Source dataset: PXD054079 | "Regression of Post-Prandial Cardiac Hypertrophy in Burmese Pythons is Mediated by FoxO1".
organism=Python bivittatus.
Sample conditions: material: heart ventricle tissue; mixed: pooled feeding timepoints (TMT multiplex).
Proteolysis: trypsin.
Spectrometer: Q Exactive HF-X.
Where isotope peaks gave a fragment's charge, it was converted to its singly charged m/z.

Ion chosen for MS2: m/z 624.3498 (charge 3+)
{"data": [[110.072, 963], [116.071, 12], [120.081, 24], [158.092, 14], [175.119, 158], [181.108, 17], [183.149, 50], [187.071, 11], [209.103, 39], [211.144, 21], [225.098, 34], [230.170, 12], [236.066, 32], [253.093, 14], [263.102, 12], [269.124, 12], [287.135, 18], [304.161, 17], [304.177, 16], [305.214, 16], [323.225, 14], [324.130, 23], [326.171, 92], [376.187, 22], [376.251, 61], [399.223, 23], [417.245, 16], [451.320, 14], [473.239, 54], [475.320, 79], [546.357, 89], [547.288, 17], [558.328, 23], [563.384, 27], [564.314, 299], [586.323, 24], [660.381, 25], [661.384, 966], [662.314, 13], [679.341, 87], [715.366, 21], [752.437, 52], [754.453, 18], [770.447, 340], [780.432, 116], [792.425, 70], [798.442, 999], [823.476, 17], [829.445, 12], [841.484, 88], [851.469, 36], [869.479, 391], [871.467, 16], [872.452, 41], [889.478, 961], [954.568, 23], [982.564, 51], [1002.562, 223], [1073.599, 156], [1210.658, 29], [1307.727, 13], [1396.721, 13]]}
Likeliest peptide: (tmtpro)-AVADHALPLDFLER
How sure: 0.99
Calculated monoisotopic mass: 1870.0273 Da; Precursor mass error: +0.1 ppm; Matched intensity: 96%; Bonds covered: 13 of 13; Protein match: Programmed cell death protein 4 (LOC103056533, A0A9F3W341); Taxon: Python bivittatus; Measured neutral mass: 1870.028 Da
Interpreted peaks: 110.07 = imm. H, 120.08 = imm. F, 158.09 = y(1)-NH3, 175.12 = y(1), 181.11 = int HA-CO, 183.15 = int LP-CO, 187.07 = int AD, 209.10 = int HA, 211.14 = int LP, 225.10 = int DH-CO, 253.09 = int DH, 263.10 = int DF, 287.14 = y(2)-NH3, 304.16 = y(2), 305.21 = whole tag, 324.13 = int ADH, 326.17 = int PLD, 376.19 = int LDF, 376.25 = b(1), 417.25 = y(3), 473.24 = int PLDF, 475.32 = b(2), 546.36 = b(3), 547.29 = y(4)-NH3, 564.31 = y(4), 586.32 = int PLDFL, 661.38 = b(4), 662.31 = y(5)-NH3, 679.34 = y(5), 715.37 = int PLDFLE, 770.45 = a(5), 780.43 = b(5)-H2O, 792.43 = y(6), 798.44 = b(5), 841.48 = a(6), 851.47 = b(6)-H2O, 869.48 = b(6), 871.47 = y(7)-H2O, 872.45 = y(7)-NH3, 889.48 = y(7), 954.57 = a(7), 982.56 = b(7), 1002.56 = y(8), 1073.60 = y(9), 1210.66 = y(10), 1307.73 = b(10), 1396.72 = y(12)